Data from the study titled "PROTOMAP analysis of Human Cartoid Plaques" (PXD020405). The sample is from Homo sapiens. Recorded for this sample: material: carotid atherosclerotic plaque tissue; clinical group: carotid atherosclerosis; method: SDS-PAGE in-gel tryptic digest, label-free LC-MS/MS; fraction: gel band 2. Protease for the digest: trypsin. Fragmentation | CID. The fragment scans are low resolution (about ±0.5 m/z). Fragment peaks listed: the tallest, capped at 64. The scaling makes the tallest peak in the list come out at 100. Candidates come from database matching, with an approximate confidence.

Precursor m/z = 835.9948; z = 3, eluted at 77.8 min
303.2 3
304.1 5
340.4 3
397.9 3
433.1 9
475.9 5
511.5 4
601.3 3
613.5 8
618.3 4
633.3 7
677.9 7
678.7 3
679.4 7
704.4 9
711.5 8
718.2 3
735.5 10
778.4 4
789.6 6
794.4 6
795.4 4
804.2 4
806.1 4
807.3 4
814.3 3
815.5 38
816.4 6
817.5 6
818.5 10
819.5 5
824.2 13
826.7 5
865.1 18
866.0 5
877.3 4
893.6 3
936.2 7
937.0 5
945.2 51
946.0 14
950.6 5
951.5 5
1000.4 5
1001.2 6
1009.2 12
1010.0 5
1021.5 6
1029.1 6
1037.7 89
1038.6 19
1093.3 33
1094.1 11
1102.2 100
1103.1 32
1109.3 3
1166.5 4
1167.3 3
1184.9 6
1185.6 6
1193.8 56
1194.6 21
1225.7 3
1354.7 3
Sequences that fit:
1) C[Propionamide]EEGQC[Carbamidomethyl]VC[Carbamidomethyl]DEGFAGVDC[Carbamidomethyl]SEKR (prob. 75%)
Measured neutral mass: 2504.963 Da
What each peak is:
- 303.2: y2
- 304.1: b2
- 340.4: y5++
- 397.9: y6++
- 433.1: b3
- 475.9: y8++
- 511.5: y9++
- 601.3: b5-NH3
- 613.5: y11++
- 618.3: b5
- 677.9: y12++
- 679.4: y5
- 735.5: y13++
- 778.4: b6
- 794.4: y6
- 815.5: y14++
- 865.1: y15++
- 877.3: b7
- 893.6: y7
- 945.2: y16++
- 950.6: y8
- 1009.2: y17++
- 1021.5: y9
- 1037.7: y18++
- 1093.3: y19-H2O++ or b19-H2O++
- 1102.2: y19++
- 1225.7: y11
- 1354.7: y12